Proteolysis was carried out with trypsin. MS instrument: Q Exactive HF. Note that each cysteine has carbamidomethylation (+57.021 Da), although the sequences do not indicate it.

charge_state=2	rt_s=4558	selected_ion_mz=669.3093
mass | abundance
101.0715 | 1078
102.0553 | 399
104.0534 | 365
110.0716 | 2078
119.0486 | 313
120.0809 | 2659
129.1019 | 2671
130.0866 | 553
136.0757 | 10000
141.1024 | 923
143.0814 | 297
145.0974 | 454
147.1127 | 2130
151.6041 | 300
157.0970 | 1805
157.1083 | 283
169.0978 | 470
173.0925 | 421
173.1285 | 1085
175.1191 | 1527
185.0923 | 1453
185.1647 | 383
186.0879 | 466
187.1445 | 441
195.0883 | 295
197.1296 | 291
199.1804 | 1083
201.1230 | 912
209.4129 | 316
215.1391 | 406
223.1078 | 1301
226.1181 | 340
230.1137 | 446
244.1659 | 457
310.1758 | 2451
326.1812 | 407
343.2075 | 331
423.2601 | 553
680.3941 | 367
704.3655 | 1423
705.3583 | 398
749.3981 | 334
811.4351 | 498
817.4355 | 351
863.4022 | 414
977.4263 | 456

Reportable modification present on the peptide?
Yes, the following: oxidation on M3.

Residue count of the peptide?
11 residues long.

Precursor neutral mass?
Neutral mass = 2 × (m/z − 1.00728) = 1336.604 Da.

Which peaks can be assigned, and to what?
m/z 147.1127: y1
m/z 310.1758: y2
m/z 423.2601: y3
m/z 680.3941: y6
m/z 811.4351: y7
m/z 129.1019: y1-H2O
m/z 130.0866: y1-NH3
m/z 223.1078: a2
m/z 102.0553: Imm-E
m/z 104.0534: Imm-M
m/z 136.0757: Imm-Y

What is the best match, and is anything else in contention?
{"YSM[+15.9949]EMSAVIYK": 0.95}

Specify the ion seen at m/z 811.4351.
Ion y7 is the peak at m/z 811.4351: the last 7 residues (MSAVIYK), charge 1+.

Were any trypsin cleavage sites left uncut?
The peptide contains none.

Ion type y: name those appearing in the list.
y1, y2, y3, y6 and y7.

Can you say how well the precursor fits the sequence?
Calculation gives m/z 669.3094, hence an error of -0.2 ppm.